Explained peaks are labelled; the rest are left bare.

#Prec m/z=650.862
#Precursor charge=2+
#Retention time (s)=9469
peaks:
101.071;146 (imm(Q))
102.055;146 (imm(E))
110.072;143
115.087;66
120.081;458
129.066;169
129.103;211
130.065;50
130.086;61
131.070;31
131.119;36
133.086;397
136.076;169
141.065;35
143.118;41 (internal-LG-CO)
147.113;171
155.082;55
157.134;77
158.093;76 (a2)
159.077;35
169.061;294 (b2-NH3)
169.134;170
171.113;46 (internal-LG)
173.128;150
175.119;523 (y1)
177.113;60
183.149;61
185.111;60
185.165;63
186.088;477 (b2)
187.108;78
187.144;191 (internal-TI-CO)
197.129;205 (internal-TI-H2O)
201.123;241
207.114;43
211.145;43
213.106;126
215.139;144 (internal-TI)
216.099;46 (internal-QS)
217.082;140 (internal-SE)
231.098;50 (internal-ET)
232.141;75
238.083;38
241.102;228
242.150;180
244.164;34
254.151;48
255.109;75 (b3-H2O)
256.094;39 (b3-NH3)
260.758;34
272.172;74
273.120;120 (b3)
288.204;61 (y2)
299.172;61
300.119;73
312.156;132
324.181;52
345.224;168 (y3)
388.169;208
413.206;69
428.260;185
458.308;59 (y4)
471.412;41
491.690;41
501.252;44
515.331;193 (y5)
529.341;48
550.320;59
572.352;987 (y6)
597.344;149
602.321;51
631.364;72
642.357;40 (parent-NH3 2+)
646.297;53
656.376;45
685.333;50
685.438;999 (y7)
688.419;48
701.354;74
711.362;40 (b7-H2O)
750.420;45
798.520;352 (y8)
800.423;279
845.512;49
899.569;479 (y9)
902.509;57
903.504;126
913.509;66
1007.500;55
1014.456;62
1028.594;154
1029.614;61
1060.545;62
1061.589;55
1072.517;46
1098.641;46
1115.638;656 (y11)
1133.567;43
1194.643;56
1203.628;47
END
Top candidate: GQSETILGGLGLR
Certainty: secure, 99%
Modified residues: none; Elemental formula: C55H97N17O19; Calculated monoisotopic mass: 1299.7147 Da; Intensity explained: 50%; Backbone bonds with an ion: 11 of 12; Neutral mass: 1299.709 Da; Order not fixed by the main ion series: G1-Q2

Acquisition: Organism of origin: Homo sapiens. Conditions of this sample: method: Q Exactive, LC-MS/MS. These are HCD spectra.